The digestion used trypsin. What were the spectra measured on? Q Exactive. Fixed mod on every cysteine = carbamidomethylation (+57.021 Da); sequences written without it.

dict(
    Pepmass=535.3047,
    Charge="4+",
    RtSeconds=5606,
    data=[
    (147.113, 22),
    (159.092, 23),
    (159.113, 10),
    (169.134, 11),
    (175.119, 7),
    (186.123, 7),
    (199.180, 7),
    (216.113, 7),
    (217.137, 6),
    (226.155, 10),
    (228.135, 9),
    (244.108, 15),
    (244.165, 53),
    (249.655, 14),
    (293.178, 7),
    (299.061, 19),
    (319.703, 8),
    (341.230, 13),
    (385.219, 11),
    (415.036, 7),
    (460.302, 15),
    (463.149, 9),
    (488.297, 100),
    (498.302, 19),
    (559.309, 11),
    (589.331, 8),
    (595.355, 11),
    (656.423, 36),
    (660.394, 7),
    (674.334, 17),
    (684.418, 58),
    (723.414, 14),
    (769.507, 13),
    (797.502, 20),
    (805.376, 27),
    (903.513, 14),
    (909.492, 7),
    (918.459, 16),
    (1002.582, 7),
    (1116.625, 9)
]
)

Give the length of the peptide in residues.
19 residues.

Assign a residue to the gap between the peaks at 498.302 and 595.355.
Difference 97.053, in line with proline (P) (residue mass 97.053).

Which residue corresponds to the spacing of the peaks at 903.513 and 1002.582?
The distance between the peaks is 99.069, which fits the residue mass of valine (V), 99.068.

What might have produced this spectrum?
IIRDPAGWLNVDKETGLIK
Assignment confidence: confident

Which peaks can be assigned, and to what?
147.113 → y(1)
660.394 → y(6)
903.513 → y(8)
1002.582 → y(9)
1116.625 → y(10)
498.302 → b(4)
249.655 → b(4) 2+
595.355 → b(5)
723.414 → b(7)
909.492 → b(8)
199.180 → a(2)
385.219 → int(IRD)
159.092 → immonium W

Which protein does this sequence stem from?
Cadherin-1 (LOC127376287, A0A8C4GTM1), residues 546 to 564.